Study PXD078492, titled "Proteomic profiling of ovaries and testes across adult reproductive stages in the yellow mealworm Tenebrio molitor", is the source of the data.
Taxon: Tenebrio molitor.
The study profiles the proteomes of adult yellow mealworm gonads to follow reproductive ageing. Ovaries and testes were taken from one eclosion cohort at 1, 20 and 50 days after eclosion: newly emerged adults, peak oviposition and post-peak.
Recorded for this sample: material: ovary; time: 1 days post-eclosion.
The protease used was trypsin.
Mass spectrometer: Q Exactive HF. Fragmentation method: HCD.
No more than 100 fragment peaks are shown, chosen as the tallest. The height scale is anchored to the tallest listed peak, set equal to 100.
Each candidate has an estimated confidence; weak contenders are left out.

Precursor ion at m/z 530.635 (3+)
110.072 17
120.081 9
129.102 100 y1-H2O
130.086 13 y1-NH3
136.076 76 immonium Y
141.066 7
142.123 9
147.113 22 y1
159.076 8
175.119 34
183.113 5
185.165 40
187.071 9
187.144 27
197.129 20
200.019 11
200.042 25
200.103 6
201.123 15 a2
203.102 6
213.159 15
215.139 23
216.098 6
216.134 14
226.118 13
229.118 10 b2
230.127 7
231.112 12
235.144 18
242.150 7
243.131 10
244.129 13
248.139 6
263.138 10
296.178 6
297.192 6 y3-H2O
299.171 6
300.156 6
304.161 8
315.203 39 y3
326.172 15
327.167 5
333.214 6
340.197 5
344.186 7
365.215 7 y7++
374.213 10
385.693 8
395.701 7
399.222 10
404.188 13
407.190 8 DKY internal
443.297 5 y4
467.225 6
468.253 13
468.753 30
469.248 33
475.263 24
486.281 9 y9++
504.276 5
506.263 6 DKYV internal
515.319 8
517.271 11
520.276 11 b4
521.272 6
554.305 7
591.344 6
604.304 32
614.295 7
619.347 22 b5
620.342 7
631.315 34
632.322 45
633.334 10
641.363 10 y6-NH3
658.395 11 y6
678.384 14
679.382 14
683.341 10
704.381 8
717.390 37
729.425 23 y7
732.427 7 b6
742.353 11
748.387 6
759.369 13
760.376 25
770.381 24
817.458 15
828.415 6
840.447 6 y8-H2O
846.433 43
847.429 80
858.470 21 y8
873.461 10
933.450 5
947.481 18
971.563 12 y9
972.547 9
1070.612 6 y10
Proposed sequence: IDKYVIEAQSKPAK
Confidence: 99%
Also possible: none found
Modified residues: none | Formula: C72H120N18O22 | Calculated monoisotopic mass: 1588.8825 Da | Intensity explained: 28% | Cleavages seen: 9 of 13 | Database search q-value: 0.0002 | Protein: Apolipophorin (GEV33_014302, A0A8J6LD42) | Organism: Tenebrio molitor | Order not fixed by the main ion series: I1-D2, K3-Y4, Q9-S10, P12-A13
Probable co-eluting peptide: ADLQNLNDR (2+), giving y1 175.119, b2 187.071, b3 300.156, y3 404.188, y4 517.271, y5 631.315, y6 759.369